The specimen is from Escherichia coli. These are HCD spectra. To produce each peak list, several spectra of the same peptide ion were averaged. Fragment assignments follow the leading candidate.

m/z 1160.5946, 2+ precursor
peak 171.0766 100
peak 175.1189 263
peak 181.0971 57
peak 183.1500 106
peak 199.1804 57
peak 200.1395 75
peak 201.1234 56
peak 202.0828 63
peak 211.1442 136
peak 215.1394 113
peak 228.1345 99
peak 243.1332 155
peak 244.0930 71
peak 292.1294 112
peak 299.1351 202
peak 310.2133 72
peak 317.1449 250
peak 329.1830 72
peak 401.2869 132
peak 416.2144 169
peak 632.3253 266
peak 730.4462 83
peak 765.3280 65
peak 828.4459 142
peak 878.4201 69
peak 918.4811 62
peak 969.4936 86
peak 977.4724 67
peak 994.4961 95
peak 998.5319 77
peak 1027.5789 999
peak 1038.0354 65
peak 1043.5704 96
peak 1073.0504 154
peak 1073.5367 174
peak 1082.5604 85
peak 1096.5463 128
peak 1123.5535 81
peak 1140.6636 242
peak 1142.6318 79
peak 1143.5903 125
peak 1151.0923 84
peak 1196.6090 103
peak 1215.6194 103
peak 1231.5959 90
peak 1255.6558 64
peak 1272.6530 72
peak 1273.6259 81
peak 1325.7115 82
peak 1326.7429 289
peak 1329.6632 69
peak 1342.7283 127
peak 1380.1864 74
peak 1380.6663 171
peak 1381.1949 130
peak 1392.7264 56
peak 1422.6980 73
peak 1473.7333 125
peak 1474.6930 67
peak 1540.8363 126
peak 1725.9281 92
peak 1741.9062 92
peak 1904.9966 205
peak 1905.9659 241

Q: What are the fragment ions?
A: 175.1189 = y(1) +R | 401.2869 = y(3) +LI | 730.4462 = y(6) +TLD | 1027.5789 = y(9) +PAE | 1140.6636 = y(10) +L | 1326.7429 = y(11) +W | 1540.8363 = y(13) +DV | 1741.9062 = y(15) +GQ[Oxidation] | 317.1449 = b(3) +STQ | 416.2144 = b(4) +V | 171.0766 = b(2)-H2O | 299.1351 = b(3)-H2O | 329.1830 = internal-TQV

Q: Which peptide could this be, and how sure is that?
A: STQVYGQ[Oxidation]DVWLPAETLDLIR
Probability: 99%
Also possible: none close

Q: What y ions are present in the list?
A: y1, y3, y6, y9, y10, y11, y13 and y15.

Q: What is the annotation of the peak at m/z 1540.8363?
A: At m/z 1540.8363 the ion is y(13), which denotes the last 13 residues (DVWLPAETLDLIR), charge 1+.

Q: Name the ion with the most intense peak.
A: Ion y(9) is the peak at m/z 1027.5789: the last 9 residues (PAETLDLIR), charge 1+.

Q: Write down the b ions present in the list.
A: b3 and b4.